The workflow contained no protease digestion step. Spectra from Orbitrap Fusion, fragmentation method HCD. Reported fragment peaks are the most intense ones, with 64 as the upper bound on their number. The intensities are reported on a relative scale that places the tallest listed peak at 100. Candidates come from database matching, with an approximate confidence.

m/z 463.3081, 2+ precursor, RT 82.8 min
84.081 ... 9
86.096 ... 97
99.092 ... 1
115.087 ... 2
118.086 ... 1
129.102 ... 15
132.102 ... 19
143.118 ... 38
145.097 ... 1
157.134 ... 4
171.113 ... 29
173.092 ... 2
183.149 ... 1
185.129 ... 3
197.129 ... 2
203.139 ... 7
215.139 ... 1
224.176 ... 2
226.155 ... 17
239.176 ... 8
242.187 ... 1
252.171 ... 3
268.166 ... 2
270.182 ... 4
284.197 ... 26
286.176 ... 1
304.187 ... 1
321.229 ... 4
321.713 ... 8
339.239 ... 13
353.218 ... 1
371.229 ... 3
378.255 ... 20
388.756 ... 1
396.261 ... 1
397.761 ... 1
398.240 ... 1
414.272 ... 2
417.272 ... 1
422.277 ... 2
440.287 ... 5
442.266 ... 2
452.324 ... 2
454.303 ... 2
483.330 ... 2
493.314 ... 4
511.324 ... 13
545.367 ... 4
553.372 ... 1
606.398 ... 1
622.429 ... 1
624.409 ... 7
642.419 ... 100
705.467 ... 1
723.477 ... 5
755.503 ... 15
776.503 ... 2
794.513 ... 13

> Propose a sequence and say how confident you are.
GLLPKLTAL (confident, 99%)

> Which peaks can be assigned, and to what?
642.419 (y6), 86.096 (immonium L/I), 143.118 (a2), 171.113 (b2), 284.197 (b3), 378.255 (y7(2+)), 132.102 (y1), 226.155 (PK internal), 755.503 (y7), 794.513 (b8), 511.324 (PKLTA internal), 339.239 (LPK internal), 84.081 (immonium K-NH3), 321.713 (y6(2+)), 203.139 (y2), 624.409 (y6-H2O), 723.477 (b7), 440.287 (PKLT internal), 545.367 (y5), 185.129 (y2-H2O), 454.303 (p-H2O(2+)), 173.092 (TA internal), 452.324 (LLPK internal), 414.272 (KLTA internal), 776.503 (b8-H2O), 197.129 (LT-H2O internal), 215.139 (LT internal), 397.761 (b8(2+)), 388.756 (b8-H2O(2+)), 242.187 (KL internal), 145.097 (TA-CO internal), 417.272 (y4), 304.187 (y3), 622.429 (b6), 286.176 (y3-H2O), 705.467 (b7-H2O)